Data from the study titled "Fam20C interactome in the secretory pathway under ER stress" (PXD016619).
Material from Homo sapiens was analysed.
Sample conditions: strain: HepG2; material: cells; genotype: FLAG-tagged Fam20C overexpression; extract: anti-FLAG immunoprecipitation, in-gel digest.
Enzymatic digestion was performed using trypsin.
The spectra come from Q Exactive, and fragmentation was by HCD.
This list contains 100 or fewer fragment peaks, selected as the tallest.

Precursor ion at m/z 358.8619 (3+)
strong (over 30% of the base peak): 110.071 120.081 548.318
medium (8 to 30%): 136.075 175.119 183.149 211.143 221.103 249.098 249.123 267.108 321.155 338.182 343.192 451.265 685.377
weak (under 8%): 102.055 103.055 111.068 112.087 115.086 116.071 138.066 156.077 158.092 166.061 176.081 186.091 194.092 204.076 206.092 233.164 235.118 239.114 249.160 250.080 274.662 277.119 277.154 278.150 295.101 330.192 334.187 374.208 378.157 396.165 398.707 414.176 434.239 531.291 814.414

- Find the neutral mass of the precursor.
  Multiplying (m/z − 1.00728) by 3 gives a neutral mass of 1073.564 Da.

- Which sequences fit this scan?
  LFEHPLYR
Certainty: very high, 99%

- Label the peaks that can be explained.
  y1: 175.119
y2: 338.182
y3: 451.265
y4: 548.318
y4++: 274.662
y5: 685.377
y5++: 343.192
y6: 814.414
y1-NH3: 158.092
y2-NH3: 321.155
y3-NH3: 434.239
y4-NH3: 531.291
y6-H2O++: 398.707
a2: 233.164
int(PL-CO): 183.149
int(PL): 211.143
int(HP): 235.118
int(EH-CO): 239.114
int(EH-H2O): 249.098
int(FE-CO): 249.123
int(LY-CO): 249.160
int(EH): 267.108
int(FE): 277.119
int(LY): 277.154
int(PLY): 374.208
int(FEH-H2O): 396.165
int(FEH): 414.176
imm(E): 102.055
imm(H): 110.071
imm(R-NH3): 112.087
imm(F): 120.081
imm(Y): 136.075

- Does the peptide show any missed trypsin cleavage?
  None were missed.